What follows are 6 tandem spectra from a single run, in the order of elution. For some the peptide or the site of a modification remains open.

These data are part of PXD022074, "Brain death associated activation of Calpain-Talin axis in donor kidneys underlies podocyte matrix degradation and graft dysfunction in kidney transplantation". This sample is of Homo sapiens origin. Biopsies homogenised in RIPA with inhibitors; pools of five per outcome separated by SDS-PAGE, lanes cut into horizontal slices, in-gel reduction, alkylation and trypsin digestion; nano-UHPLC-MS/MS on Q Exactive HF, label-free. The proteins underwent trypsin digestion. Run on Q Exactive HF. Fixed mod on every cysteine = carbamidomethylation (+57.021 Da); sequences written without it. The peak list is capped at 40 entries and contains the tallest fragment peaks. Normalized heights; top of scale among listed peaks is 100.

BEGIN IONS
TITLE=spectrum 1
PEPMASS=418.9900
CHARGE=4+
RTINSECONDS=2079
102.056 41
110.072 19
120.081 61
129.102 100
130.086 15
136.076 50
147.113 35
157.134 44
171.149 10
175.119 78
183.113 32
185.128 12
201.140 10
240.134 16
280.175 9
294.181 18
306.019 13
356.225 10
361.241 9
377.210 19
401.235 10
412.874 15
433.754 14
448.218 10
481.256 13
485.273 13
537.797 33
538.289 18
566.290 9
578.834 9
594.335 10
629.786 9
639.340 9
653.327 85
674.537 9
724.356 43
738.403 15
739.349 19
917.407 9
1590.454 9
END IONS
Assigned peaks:
147.113: y(1) +K
294.181: y(2) +F
481.256: y(7)²⁺
537.797: y(8)²⁺ +L
594.335: y(9)²⁺ +I
356.225: b(3) +KQV
485.273: b(4) +E
129.102: y(1)-H2O
130.086: y(1)-NH3
240.134: b(2)-NH3
120.081: b(2)-H2O²⁺
102.056: imm E
110.072: imm H
136.076: imm Y
Call: KQVEILNRYPHFK picked at isotope +1 - high
Modifications: none
Matched intensity: 45%
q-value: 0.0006
Protein: Epoxide hydrolase 1 (EPHX1, P07099)
Protein positions: 105-117

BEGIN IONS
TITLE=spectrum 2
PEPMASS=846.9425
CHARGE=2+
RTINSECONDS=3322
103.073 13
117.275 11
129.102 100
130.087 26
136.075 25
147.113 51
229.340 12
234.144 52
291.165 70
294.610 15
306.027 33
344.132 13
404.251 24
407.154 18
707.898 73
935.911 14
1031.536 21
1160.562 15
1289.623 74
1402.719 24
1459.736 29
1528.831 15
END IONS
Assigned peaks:
147.113: y(1) +K
234.144: y(2) +S
291.165: y(3) +G
404.251: y(4) +L
707.898: y(12)²⁺
407.154: b(3) +YN(+0.98)Q
1031.536: b(8)
1289.623: b(10) +EE
1402.719: b(11) +L
1459.736: b(12) +G
129.102: y(1)-H2O
130.087: y(1)-NH3
136.075: imm Y
Call: YN(+0.98)QLLRIEEELGSK - high
Modifications: deamidation on N2
Precursor mass error: -1.5 ppm
Matched intensity: 81%
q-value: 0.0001
Protein: Alpha-enolase (ENO1, P06733)
Protein positions: 407-420

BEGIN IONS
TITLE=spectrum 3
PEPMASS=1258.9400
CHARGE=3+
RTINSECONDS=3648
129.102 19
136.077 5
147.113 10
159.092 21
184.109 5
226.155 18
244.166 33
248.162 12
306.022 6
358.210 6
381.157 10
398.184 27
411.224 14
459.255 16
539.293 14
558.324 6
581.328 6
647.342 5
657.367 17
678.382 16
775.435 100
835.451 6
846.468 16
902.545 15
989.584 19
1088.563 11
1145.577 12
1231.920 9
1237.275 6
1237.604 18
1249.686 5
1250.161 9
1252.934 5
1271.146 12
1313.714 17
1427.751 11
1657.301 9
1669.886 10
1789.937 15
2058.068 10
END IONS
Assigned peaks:
147.113: y(1) +K
248.162: y(2) +T
411.224: y(3) +Y
581.328: y(5) +GL
678.382: y(6) +P
775.435: y(7) +P
846.468: y(8) +A
1088.563: y(10) +NQ
1313.714: y(12) +PK
657.367: y(12)²⁺
1427.751: y(13) +N
1669.886: y(15) +LE
835.451: y(15)²⁺
1145.577: y(21)²⁺
398.184: b(3) +NPW
129.102: y(1)-H2O
381.157: b(3)-NH3
184.109: a(2)
1237.275: prec-CH4SO³⁺
1252.934: prec-NH3³⁺
226.155: int PK
539.293: int PKNQA
136.077: imm Y
159.092: imm W
1237.604: prec-CH4SO³⁺ iso1
Call: NPWSMDENLM(+15.99)HISYEAGILENPKNQAPPGLYTK picked at isotope +1 - low; NPWSM(+15.99)DENLMHISYEAGILENPKNQAPPGLYTK picked at isotope +1 - low
Protein: Argininosuccinate synthase (ASS1, P00966)
Protein positions: 177-209

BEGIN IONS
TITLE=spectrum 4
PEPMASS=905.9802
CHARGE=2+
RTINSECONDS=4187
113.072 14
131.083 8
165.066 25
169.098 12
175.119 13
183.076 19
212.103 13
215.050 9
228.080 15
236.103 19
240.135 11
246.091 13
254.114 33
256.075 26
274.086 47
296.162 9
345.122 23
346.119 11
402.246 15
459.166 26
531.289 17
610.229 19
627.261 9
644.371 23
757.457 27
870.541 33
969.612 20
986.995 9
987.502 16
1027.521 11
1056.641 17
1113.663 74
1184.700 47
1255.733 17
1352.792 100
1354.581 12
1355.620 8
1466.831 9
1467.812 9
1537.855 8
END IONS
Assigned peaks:
175.119: y(1) +R
402.246: y(3) +NL
531.289: y(4) +E
644.371: y(5) +L
757.457: y(6) +L
870.541: y(7) +I
969.612: y(8) +V
1056.641: y(9) +S
1113.663: y(10) +G
1184.700: y(11) +A
1255.733: y(12) +A
1352.792: y(13) +P
1466.831: y(14) +N
274.086: b(2) +(+42.01)-AC
345.122: b(3) +A
459.166: b(4) +N
627.261: b(6) +PA
256.075: b(2)-H2O
610.229: b(6)-NH3
246.091: a(2)
169.098: int PA
212.103: int NP
240.135: int PAA
346.119: int CAN
Call: (+42.01)-ACANPAAGSVILLENLR - fairly high
Modifications: acetylation on the N-terminus
Precursor mass error: +2.8 ppm
Matched intensity: 73%
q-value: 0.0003
Protein: Phosphoglycerate kinase 1 (PGK1, P00558)
Protein positions: 107-123

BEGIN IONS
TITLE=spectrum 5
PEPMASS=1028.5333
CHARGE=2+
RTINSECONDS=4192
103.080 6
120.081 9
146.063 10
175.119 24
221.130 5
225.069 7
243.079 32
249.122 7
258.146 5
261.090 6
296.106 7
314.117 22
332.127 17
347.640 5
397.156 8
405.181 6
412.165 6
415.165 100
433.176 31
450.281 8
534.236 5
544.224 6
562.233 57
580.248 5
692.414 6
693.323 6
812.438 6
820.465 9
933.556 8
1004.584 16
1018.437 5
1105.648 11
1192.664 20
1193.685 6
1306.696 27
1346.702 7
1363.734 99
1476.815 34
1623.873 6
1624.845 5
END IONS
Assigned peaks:
175.119: y(1) +R
450.281: y(3) +FK
692.414: y(5) +EL
820.465: y(6) +Q
933.556: y(7) +I
1004.584: y(8) +A
1105.648: y(9) +T
1192.664: y(10) +S
1306.696: y(11) +N
1363.734: y(12) +G
1476.815: y(13) +I
1623.873: y(14) +F
812.438: y(14)²⁺
261.090: b(2) +(+26.02)-M(+15.99)S
332.127: b(3) +A
433.176: b(4) +T
580.248: b(5) +F
693.323: b(6) +I
1346.702: y(12)-NH3
243.079: b(2)-H2O
314.117: b(3)-H2O
415.165: b(4)-H2O
562.233: b(5)-H2O
146.063: a(1)
405.181: a(4)
221.130: int TF-CO
249.122: int TF
120.081: imm F
Call: (+26.02)-M(+15.99)SATFIGNSTAIQELFKR - fairly high
Modifications: an acetaldehyde adduct on the N-terminus and oxidation on M1
Precursor mass error: +3.0 ppm
Matched intensity: 89%
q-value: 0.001

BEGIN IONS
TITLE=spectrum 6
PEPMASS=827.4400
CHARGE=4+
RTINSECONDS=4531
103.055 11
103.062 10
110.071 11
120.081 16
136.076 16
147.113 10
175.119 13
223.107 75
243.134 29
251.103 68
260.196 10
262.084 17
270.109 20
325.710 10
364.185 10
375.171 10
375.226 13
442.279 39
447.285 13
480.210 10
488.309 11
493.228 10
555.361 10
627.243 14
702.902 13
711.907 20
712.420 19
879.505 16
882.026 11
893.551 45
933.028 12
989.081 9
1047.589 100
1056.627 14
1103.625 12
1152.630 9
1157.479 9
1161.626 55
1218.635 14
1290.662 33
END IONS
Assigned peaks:
175.119: y(1) +R
442.279: y(4) +PGI
555.361: y(5) +L
893.551: y(8) +PQL
447.285: y(8)²⁺
1056.627: y(9) +Y
711.907: y(12)²⁺ +HTK
882.026: y(15)²⁺ +NLI
989.081: y(17)²⁺ +LT
1103.625: y(20)²⁺ +GGD
1218.635: y(22)²⁺ +DD
270.109: b(3) +DGP
702.902: y(12)-H2O²⁺
1152.630: y(21)-NH3²⁺
480.210: b(5)-NH3
627.243: b(6)-NH3
375.171: int LNM(+15.99)
110.071: imm H
136.076: imm Y
Call: DGPLNM(+15.99)ILDDGGDLTNLIHTKYPQLLPGIR picked at isotope +1 - medium; DGPLN(+0.98)M(+15.99)ILDDGGDLTNLIHTKYPQLLPGIR - very low
Protein: Adenosylhomocysteinase (AHCY, P23526)
Protein positions: 122-151